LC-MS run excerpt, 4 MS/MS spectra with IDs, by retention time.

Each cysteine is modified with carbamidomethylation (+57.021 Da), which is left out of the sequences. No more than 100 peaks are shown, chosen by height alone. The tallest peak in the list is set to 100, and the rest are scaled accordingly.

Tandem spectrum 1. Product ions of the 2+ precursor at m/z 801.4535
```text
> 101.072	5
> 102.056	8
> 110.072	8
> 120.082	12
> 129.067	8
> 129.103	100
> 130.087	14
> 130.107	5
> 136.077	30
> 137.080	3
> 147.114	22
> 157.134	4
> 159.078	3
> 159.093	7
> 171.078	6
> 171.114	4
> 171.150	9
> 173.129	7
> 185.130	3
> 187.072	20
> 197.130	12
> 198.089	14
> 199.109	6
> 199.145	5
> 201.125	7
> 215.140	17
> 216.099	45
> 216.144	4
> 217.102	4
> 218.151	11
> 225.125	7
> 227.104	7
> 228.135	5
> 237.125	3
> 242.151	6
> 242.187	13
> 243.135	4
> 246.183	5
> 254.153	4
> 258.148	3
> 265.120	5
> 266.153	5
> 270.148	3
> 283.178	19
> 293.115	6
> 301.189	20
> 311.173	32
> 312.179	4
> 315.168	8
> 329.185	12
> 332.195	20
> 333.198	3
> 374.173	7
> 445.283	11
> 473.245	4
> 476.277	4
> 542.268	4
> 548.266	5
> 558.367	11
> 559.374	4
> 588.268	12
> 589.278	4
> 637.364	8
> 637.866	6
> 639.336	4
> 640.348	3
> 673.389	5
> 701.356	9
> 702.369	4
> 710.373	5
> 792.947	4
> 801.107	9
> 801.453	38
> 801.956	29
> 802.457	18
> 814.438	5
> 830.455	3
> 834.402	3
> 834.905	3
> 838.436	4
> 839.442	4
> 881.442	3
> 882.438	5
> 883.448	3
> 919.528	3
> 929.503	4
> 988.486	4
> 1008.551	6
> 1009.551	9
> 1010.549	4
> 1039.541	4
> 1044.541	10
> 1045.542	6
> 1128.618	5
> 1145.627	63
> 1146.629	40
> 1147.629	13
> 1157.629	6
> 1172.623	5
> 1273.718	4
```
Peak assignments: 129.103: y1-H2O, 1145.627: y10, 216.099: b3, 1146.629: y10 isotope, 801.453: p++, 311.173: b4-H2O, 801.956: p++ isotope, 147.114: y1, 301.189: a4, 332.195: y3, 802.457: a8, 130.087: y1-NH3, 198.089: b3-H2O, 1147.629: y10 2nd isotope, 120.082: imm(F), 588.268: PEFVD internal, 329.185: b4, 218.151: y2, 445.283: y4, 558.367: y5, 1044.541: b10, 701.356: PEFVDI internal, 129.067: b2, 637.364: y11++, 102.056: imm(E), 315.168: y3-NH3, 201.125: y2-NH3, 374.173: PEF internal, 1157.629: b11, 1045.542: b10 isotope, 637.866: y11++ isotope, 673.389: y6, 130.107: y1-H2O isotope, 101.072: a2, 1273.718: y11, 217.102: b3 isotope, 473.245: PEFV internal, 312.179: b4-H2O isotope, 559.374: y5 isotope, 929.503: b9, 792.947: p-NH3++, 919.528: y8, 333.198: y3 isotope, 830.455: b8
Likeliest peptide: GASLKPEFVDIINAK
Certainty: near certain
Calculated mass: 1600.8825 Da | Cleavages seen: 12 of 14 | Neutral mass: 1600.892 Da

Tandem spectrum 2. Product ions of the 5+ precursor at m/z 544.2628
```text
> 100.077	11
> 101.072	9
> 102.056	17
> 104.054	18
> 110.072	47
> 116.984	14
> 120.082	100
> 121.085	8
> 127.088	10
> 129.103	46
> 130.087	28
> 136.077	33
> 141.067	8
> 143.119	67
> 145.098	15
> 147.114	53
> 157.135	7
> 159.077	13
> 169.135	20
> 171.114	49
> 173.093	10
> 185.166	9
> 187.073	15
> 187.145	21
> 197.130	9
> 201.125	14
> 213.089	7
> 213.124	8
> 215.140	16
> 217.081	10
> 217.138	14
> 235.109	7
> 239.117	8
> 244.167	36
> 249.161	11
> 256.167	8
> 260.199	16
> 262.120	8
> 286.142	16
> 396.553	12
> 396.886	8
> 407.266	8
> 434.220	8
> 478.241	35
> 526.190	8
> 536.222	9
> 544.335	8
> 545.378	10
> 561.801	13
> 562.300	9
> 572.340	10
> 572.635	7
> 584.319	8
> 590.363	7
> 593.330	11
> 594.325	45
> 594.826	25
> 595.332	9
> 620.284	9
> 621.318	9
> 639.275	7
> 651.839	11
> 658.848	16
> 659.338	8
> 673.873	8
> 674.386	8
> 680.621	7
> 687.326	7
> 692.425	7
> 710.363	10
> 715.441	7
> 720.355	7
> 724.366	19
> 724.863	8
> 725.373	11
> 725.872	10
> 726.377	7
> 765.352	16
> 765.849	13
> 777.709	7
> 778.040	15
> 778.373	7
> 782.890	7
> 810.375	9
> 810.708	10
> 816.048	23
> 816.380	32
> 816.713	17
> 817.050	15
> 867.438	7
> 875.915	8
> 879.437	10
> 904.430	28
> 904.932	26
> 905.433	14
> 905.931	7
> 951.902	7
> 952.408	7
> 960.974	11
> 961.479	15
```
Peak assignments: 120.082: imm(F), 143.119: a2, 147.114: y1, 171.114: b2, 110.072: imm(H), 129.103: y1-H2O, 594.325: y9++, 244.167: a3, 816.380: y21+++ isotope, 130.087: y1-NH3, 904.430: y15++, 904.932: y15++ isotope, 594.826: y9++ isotope, 816.048: y21+++, 104.054: imm(M), 102.056: imm(E), 816.713: y21+++ 2nd isotope, 260.199: y2, 817.050: y21+++ 3rd isotope, 778.040: y20+++ isotope, 145.098: AT-CO internal, 187.073: GE internal, 961.479: y16++ isotope, 905.433: y15++ 2nd isotope, 159.077: GE-CO internal, 396.553: y9+++, 960.974: y16++, 651.839: y10++, 173.093: AT internal, 217.081: TN(+0.98) internal, 595.332: y9++ 2nd isotope, 101.072: imm(Q), 407.266: y3, 121.085: imm(F) isotope, 396.886: y9+++ isotope, 875.915: y14++, 239.117: TH internal, 777.709: y20+++, 905.931: y15++ 3rd isotope, 720.355: y18+++, 782.890: y12++, 778.373: y20+++ 2nd isotope
Likeliest peptide: VATN(+0.98)GDTHLGGEDFDQRVMEHFIK
Certainty: near certain
Calculated mass: 2716.2551 Da | Cleavages seen: 13 of 23 | Neutral mass: 2716.278 Da

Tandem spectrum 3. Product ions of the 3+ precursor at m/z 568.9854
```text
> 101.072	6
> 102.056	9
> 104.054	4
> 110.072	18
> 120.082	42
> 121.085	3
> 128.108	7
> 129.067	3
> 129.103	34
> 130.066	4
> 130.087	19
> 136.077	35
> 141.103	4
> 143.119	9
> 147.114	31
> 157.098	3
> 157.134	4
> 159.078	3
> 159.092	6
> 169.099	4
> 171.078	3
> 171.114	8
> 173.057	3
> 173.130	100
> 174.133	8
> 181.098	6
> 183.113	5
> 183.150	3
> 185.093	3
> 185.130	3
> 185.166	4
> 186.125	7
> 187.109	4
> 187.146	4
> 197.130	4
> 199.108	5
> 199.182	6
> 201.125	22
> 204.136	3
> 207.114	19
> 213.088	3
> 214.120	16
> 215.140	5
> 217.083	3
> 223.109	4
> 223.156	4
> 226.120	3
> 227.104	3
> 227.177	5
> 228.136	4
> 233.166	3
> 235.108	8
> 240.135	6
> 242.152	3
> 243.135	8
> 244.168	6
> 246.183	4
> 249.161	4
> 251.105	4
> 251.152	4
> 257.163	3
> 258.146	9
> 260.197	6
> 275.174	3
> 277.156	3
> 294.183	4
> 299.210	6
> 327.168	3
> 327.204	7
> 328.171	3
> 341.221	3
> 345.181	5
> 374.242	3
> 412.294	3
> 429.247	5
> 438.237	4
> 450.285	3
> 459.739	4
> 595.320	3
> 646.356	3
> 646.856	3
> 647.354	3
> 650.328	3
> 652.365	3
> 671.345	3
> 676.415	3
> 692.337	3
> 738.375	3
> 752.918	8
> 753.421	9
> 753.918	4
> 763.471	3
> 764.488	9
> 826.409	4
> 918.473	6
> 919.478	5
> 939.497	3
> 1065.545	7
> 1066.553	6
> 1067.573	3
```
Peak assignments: 173.130: a2, 120.082: imm(F), 136.077: imm(Y), 129.103: y1-H2O, 147.114: y1, 201.125: b2, 130.087: y1-NH3, 110.072: imm(H), 214.120: GGV internal, 258.146: b3, 753.421: y13++ isotope, 143.119: IG-CO internal, 102.056: imm(E), 752.918: y13++, 174.133: a2 isotope, 171.114: IG internal, 327.204: IGGV internal, 1065.545: y8, 918.473: y7, 199.182: IL-CO internal, 1066.553: y8 isotope, 101.072: imm(Q), 240.135: b3-H2O, 919.478: y7 isotope, 227.177: IL internal, 215.140: TL internal, 183.113: b2-H2O, 753.918: y13++ 2nd isotope, 187.146: TL-CO internal, 228.136: IGG internal, 249.161: LY-CO internal, 459.739: y7++, 197.130: TL-H2O internal, 438.237: y3, 257.163: y2-H2O, 646.356: y10++, 277.156: LY internal, 652.365: y5, 121.085: imm(F) isotope, 647.354: y10++ 2nd isotope, 275.174: y2, 157.098: GV internal, 646.856: y10++ isotope
Likeliest peptide: SIGGVILFHETLYQK
Certainty: near certain
Calculated mass: 1703.9247 Da | Cleavages seen: 9 of 14 | Neutral mass: 1703.934 Da

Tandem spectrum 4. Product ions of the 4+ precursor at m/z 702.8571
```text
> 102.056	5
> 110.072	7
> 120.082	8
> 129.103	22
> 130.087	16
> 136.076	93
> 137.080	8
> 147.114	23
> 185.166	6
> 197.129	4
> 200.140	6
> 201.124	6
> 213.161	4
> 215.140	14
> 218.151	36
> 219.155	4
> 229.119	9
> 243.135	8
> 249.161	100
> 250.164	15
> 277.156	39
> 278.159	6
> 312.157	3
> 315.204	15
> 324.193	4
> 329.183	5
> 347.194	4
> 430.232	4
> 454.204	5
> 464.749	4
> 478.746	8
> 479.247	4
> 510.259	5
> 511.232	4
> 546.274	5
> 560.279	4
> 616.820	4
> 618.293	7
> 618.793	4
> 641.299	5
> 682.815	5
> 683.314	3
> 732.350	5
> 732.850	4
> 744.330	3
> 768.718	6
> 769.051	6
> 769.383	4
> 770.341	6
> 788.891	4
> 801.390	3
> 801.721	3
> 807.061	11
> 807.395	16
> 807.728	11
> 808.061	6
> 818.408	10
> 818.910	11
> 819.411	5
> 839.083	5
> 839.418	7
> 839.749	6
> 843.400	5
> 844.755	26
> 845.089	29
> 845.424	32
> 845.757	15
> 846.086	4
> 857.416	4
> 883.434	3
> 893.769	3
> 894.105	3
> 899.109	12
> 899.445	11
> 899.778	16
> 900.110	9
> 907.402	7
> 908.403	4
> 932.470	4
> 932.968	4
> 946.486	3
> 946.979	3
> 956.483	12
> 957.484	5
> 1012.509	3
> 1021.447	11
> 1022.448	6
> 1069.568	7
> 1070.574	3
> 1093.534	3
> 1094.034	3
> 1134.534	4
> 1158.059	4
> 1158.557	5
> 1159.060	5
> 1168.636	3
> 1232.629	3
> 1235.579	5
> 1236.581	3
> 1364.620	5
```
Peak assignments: 249.161: a2, 136.076: imm(Y), 277.156: b2, 218.151: y2, 845.424: y21+++ 2nd isotope, 845.089: y21+++ isotope, 844.755: y21+++, 147.114: y1, 129.103: y1-H2O, 807.395: y20+++ isotope, 899.778: y22+++ 2nd isotope, 130.087: y1-NH3, 845.757: y21+++ 3rd isotope, 250.164: a2 isotope, 215.140: TL internal, 899.109: y22+++, 899.445: y22+++ isotope, 1021.447: y8, 807.061: y20+++, 807.728: y20+++ 2nd isotope, 900.110: y22+++ 3rd isotope, 229.119: ID internal, 137.080: imm(Y) isotope, 907.402: y7, 618.293: y10++, 110.072: imm(H), 201.124: y2-NH3, 768.718: y19+++, 278.159: b2 isotope, 770.341: y6, 769.051: y19+++ isotope, 808.061: y20+++ 3rd isotope, 1022.448: y8 isotope, 200.140: y2-H2O, 185.166: VL-CO internal, 510.259: y4, 102.056: imm(E), 732.350: y12++, 329.183: y3-H2O, 641.299: y5, 1235.579: y10, 682.815: y11++, 1364.620: y11, 454.204: y7++, 769.383: y19+++ 2nd isotope, 1134.534: y9, 618.793: y10++ isotope, 213.161: VL internal, 219.155: y2 isotope, 732.850: y12++ isotope, 616.820: b10++, 908.403: y7 isotope, 511.232: y8++, 197.129: TL-H2O internal, 788.891: y13++, 347.194: y3, 1236.581: y10 isotope, 1232.629: b10, 683.314: y11++ isotope
Likeliest peptide: IYIDQTRENVLVETLNHEMYEAK
Certainty: near certain
Calculated mass: 2807.3800 Da | Cleavages seen: 17 of 22 | Neutral mass: 2807.399 Da

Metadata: The sample is from Homo sapiens. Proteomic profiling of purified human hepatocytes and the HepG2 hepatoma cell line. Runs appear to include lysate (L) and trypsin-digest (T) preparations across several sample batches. Experimental condition: method: Q Exactive, LC-MS/MS. These are HCD spectra.